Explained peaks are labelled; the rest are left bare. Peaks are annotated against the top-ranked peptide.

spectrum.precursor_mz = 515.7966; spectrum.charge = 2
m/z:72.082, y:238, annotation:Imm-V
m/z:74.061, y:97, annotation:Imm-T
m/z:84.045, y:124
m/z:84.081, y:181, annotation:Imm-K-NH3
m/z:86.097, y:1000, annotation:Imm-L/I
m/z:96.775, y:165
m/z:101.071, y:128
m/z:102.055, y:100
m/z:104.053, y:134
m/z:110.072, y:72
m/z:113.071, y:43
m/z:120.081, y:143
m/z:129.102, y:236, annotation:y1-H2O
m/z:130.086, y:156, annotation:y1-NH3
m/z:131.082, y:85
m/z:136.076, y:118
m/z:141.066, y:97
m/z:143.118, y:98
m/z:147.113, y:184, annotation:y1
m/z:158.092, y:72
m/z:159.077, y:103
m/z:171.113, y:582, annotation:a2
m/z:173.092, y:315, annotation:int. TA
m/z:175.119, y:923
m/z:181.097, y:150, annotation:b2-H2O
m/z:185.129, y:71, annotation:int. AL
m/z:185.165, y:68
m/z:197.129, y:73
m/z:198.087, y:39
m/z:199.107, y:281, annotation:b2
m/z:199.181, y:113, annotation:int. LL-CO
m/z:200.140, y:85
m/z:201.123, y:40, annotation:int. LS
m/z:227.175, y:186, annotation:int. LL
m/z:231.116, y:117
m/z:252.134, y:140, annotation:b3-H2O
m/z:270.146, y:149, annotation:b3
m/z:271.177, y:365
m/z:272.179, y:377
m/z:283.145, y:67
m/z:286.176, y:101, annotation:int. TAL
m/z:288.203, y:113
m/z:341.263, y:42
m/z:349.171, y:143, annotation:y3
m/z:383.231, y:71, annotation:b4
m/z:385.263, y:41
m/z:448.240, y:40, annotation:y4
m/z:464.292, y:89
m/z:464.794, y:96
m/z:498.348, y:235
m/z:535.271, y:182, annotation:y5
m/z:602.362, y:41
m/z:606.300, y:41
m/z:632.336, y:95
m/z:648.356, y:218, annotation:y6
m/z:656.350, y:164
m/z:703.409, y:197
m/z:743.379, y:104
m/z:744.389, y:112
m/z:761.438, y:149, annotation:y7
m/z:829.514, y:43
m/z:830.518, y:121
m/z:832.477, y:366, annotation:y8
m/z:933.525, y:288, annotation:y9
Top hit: PTALLSVSDK [99%]
Calculated monoisotopic mass: 1029.5706 Da
Mass error: +7.8 ppm
Share of listed intensity explained: 53%
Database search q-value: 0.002
Specificity: one end was not made by the enzyme

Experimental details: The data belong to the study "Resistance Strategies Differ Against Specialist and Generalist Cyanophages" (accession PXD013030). Conditions of this sample: organism: Synechococcus; treatment: cyanophage infection. Digestion: trypsin. Which instrument and fragmentation? Q Exactive and HCD.